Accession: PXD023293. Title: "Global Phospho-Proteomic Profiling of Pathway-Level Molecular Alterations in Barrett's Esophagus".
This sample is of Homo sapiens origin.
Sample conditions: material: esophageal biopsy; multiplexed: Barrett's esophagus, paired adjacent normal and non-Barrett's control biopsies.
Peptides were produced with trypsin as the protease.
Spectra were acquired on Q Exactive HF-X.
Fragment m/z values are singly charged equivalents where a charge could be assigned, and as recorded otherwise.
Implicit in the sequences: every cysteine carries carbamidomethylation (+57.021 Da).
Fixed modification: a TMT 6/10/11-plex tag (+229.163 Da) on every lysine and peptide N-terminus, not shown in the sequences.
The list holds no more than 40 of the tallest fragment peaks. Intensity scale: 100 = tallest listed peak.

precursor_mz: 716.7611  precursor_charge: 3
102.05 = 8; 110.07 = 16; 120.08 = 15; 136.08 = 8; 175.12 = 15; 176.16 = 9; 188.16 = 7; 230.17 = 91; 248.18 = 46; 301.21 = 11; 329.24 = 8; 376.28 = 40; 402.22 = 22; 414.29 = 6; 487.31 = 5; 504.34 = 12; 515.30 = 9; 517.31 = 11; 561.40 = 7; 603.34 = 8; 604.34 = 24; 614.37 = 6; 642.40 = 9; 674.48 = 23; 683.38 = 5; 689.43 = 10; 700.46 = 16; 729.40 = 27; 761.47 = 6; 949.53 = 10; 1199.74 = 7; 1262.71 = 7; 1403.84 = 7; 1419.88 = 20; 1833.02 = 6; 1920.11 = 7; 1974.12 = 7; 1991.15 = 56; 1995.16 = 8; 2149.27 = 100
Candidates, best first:
- GDIVDIKGMGTVQK, 99%
PTMs: only the fixed ones; Molecular formula: C86[13C]12H169N20[15N]3O27S; Measured neutral mass: 2147.261 Da; Stretches of unproven order: G1-D2, I6-K7, G8-M9, G10-V12
Peak identities:
376.28 → y(1)
504.34 → y(2)
761.47 → y(5)
949.53 → y(7)
1419.88 → y(9)
402.22 → b(2)
515.30 → b(3)
614.37 → b(4)
729.40 → b(5)
1199.74 → b(7)
487.31 → a(3)
230.17 → tag ion